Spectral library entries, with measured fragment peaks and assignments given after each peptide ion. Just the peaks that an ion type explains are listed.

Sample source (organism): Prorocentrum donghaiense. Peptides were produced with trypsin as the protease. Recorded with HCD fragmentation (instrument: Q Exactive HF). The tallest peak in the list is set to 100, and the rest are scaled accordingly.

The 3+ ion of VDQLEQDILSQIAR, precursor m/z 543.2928
101.071 22 immonium Q
102.055 7 immonium E
158.092 4 y1-NH3+
175.119 29 y1+
183.112 4 LS-H2O internal
187.107 7 a2+
201.123 26 LS internal
214.155 4 QL-CO internal
215.102 11 b2+
215.138 6 LE-CO internal
216.097 17 SQ internal
225.123 4 LE-H2O internal
229.119 5 DI internal
242.149 4 QL internal
243.133 10 LE internal
244.092 25 DQ internal
246.156 15 y2+
311.170 4 LSQ-H2O internal
329.181 10 LSQ internal
343.160 34 b3+
355.123 9 EQD-H2O internal
357.176 10 DQL internal
359.239 21 y3+
371.191 6 QLE internal
373.134 5 EQD internal
428.249 5 a4+
456.243 12 b4+
470.270 7 y4-NH3+
486.219 13 DQLE internal
487.297 21 y4+
557.299 6 y5-NH3+
567.274 4 b5-H2O+
574.329 100 y5+
585.286 15 b5+
669.404 5 y6-H2O+
670.391 4 y6-NH3+
687.413 77 y6+
800.499 6 y7+
828.371 17 b7+
915.525 6 y8+
Chance of being right: 99%

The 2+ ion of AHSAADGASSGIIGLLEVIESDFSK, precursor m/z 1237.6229
110.071 17 immonium H
120.080 5 immonium F
129.102 7 y1-H2O+
147.112 8 y1+
181.108 14 a2+
209.103 100 b2+
225.097 6 HS internal
234.144 18 y2+
243.133 6 LE internal
278.124 18 b3-H2O+
296.134 41 b3+
342.201 5 LEV internal
349.161 23 b4-H2O+
367.171 25 b4+
381.212 26 y3+
410.213 10 a5+
420.197 9 b5-H2O+
438.208 33 b5+
496.236 14 y4+
583.270 30 y5+
694.298 6 y6-H2O+
712.312 36 y6+
825.396 33 y7+
924.465 18 y8+
1053.507 17 y9+
1138.548 22 b13+
1166.591 17 y10+
1195.567 7 b14+
1279.683 5 y11+
1308.656 10 b15+
1336.697 29 y12+
1421.730 7 b16+
1550.779 7 b17+
1649.850 6 b18+
Chance of being right: 95%

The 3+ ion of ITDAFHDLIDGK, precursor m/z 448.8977
110.071 52 immonium H
120.081 70 immonium F
129.102 64 y1-H2O+
130.086 24 y1-NH3+
147.113 36 y1+
159.076 9 DA-CO internal
186.123 18 y2-H2O+
187.071 5 DA internal
187.107 10 y2-NH3+
187.144 35 a2+
189.087 12 TD-CO internal
197.128 5 b2-H2O+
201.123 9 DL-CO internal
204.134 100 y2+
215.138 17 b2+
217.081 38 TD internal
229.118 9 DL internal
253.093 18 HD internal
285.132 9 FH internal
288.118 23 TDA internal
301.150 6 y3-H2O+
319.161 29 y3+
366.175 9 HDL internal
399.208 7 y7++
432.246 8 y4+
479.261 7 HDLI internal
545.328 10 y5+
660.355 21 y6+
797.414 22 y7+
800.358 9 b7+
944.476 5 y8+
Chance of being right: 99%

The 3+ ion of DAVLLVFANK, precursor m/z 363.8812
120.081 100 immonium F
129.102 49 y1-H2O+
130.086 5 y1-NH3+
147.112 18 y1+
159.076 17 a2+
185.164 13 VL-CO internal
187.071 34 b2+
191.118 10 FA-CO internal
213.160 3 VL internal
219.112 11 FA internal
244.129 16 y2-NH3+
258.144 4 a3+
261.155 30 y2+
286.139 99 b3+
315.165 3 y3-NH3+
332.191 25 y3+
399.222 27 b4+
479.258 30 y4+
578.329 5 y5+
Chance of being right: 99%